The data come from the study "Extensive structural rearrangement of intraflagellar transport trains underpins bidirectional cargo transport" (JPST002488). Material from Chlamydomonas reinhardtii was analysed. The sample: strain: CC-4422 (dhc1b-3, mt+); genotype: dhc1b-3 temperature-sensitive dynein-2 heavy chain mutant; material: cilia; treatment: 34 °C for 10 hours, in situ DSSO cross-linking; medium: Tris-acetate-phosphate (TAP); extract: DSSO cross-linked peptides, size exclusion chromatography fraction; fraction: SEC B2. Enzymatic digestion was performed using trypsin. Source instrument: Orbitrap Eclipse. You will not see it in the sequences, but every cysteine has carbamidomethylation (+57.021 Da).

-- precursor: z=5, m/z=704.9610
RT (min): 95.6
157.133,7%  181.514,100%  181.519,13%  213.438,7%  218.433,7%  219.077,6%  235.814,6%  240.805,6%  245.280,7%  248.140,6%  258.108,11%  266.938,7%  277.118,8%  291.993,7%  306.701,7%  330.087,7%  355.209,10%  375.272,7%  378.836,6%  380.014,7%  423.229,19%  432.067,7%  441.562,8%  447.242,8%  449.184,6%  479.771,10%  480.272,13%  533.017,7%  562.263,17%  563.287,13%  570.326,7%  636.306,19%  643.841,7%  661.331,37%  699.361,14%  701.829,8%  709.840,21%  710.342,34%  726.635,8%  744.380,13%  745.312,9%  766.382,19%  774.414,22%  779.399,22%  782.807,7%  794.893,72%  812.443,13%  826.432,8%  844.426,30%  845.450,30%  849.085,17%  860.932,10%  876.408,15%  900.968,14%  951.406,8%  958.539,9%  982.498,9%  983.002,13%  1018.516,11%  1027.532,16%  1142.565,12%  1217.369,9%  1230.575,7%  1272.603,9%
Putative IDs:
- FQSQAVLALQEAAEAYLVGLFEDTNLCAIHAK (firm, 99%)
Molecular formula: C158H246N40O49S
Precursor mass error: -0.6 ppm
Intensity explained: 49%
Observed mass: 3519.769 Da
Order taken from the database: F1-A5, Q10-A15, T24-N25, C27-I29, H30-K32
Annotation:
248.14: a_2
258.11: internal-QE
277.12: internal-FE
355.21: y_3
562.26: b_5
563.29: y_15+++
636.31: y_11++
661.33: b_6
699.36: y_6
709.84: y_12++
710.34: y_12++ M+1
766.38: y_13++
774.41: b_7
794.89: y_14++
812.44: y_7
844.43: y_15++
845.45: b_8
900.97: y_16++
958.54: b_9
982.50: y_17++
983.00: y_17++ M+1
1027.53: y_9
1142.57: y_10